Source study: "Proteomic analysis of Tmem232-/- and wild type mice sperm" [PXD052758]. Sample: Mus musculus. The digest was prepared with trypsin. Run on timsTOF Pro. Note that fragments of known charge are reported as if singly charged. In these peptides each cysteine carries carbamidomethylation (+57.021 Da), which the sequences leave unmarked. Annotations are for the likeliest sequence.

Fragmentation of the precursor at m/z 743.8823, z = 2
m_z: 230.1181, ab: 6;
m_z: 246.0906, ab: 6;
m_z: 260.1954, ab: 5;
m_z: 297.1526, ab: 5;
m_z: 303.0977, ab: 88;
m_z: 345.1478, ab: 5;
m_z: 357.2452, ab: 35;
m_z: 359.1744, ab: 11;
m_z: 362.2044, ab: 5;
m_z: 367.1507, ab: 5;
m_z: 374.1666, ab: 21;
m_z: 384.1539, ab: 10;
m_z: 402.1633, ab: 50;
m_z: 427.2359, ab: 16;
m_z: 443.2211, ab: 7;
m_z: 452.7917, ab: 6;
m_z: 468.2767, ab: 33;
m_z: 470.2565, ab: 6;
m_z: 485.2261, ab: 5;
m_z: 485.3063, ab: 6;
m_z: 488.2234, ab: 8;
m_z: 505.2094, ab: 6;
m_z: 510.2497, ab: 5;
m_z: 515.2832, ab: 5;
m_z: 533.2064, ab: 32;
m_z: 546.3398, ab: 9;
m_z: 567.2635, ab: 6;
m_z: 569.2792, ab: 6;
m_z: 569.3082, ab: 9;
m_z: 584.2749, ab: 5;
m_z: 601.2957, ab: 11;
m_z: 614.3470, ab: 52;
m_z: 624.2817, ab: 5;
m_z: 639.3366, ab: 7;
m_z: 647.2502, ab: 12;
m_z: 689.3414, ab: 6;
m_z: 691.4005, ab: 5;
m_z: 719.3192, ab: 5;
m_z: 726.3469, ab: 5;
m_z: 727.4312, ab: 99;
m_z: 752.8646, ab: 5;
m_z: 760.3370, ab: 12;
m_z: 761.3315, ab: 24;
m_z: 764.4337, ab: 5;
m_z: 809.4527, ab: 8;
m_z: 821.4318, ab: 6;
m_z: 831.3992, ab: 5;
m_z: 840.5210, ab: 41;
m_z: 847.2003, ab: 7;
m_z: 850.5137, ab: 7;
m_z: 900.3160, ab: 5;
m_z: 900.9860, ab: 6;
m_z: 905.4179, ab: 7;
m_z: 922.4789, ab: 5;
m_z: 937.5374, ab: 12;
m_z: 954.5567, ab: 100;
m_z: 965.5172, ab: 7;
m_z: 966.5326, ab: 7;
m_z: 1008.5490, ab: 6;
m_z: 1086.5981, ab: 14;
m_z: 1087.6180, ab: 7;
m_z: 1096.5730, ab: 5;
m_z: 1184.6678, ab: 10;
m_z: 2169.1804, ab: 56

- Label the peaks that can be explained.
  m/z 260.1954: y2
m/z 357.2452: y3
m/z 485.3063: y4
m/z 614.3470: y5
m/z 727.4312: y6
m/z 840.5210: y7
m/z 954.5567: y8
m/z 1184.6678: y10
m/z 303.0977: b2
m/z 402.1633: b3
m/z 533.2064: b4
m/z 647.2502: b5
m/z 760.3370: b6
m/z 468.2767: y4-NH3
m/z 937.5374: y8-NH3
m/z 384.1539: b3-H2O
m/z 505.2094: a4
m/z 246.0906: int(MN)
m/z 359.1744: int(MNL)
m/z 470.2565: int(NLIE)

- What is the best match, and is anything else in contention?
  [+42.0106]-MEVMNLIEQPIK
Estimated confidence: near certain, 99%
Other contenders: -

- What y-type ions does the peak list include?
  y2, y3, y4, y5, y6, y7, y8 and y10.

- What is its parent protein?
  Junction plakoglobin (Jup, Q02257), residues 1 to 12.